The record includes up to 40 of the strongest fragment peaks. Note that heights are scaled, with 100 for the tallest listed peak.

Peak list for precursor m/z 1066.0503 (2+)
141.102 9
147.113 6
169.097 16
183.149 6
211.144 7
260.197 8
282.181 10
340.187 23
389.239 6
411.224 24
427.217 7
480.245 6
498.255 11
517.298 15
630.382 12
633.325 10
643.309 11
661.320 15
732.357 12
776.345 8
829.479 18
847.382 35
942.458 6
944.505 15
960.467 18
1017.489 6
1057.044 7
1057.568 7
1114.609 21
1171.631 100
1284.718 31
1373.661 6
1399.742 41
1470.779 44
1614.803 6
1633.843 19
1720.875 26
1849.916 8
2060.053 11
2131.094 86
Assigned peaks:
- 141.102: a2
- 147.113: y1
- 169.097: b2
- 183.149: PL-CO internal
- 211.144: PL internal
- 260.197: y2
- 282.181: b3
- 340.187: PLE internal
- 389.239: y3
- 411.224: b4
- 427.217: PLES internal
- 480.245: b5-H2O
- 498.255: b5
- 517.298: y4
- 630.382: y5
- 633.325: a6
- 643.309: b6-H2O
- 661.320: b6
- 732.357: b7
- 829.479: y7
- 847.382: b8
- 942.458: b9-H2O
- 944.505: y8
- 960.467: b9
- 1017.489: b10
- 1057.044: prec-H2O 2+
- 1114.609: y10
- 1171.631: y11
- 1284.718: y12
- 1373.661: b14
- 1399.742: y13
- 1470.779: y14
- 1614.803: b16
- 1633.843: y15
- 1720.875: y16
- 1849.916: y17
- 2060.053: y19
- 2131.094: prec
Sequences that fit:
#1 APLESYADIGGLDAQIQEIK (0.99)
PTMs: none | Precursor error: +0.7 ppm | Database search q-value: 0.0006 | Neutral mass: 2130.086 Da | Residues whose order the peaks leave open: G11-L12

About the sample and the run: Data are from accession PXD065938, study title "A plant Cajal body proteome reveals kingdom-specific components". Sample: Nicotiana benthamiana. The study isolates plant Cajal bodies from Nicotiana benthamiana leaves by fluorescence-activated nuclei and particle sorting of coilin-GFP-labelled particles and profiles them by label-free proteomics against nuclear input and negative-control samples. TurboID proximity labelling with Cajal body proteins as baits, against free TurboID, complements the isolated proteome. The deposited runs are search-engine peak list partitions, each pooling spectra from all samples of one experiment. Sample details: material: leaf nuclear fractions and isolated Cajal bodies; extract: fluorescence-activated sorted nuclei and particles, crosslink reversed; method: label-free, Orbitrap Exploris 480, top20 HCD; pooled peak list. The proteins underwent trypsin digestion. The software merged each recognised isotope cluster into one peak at charge 1.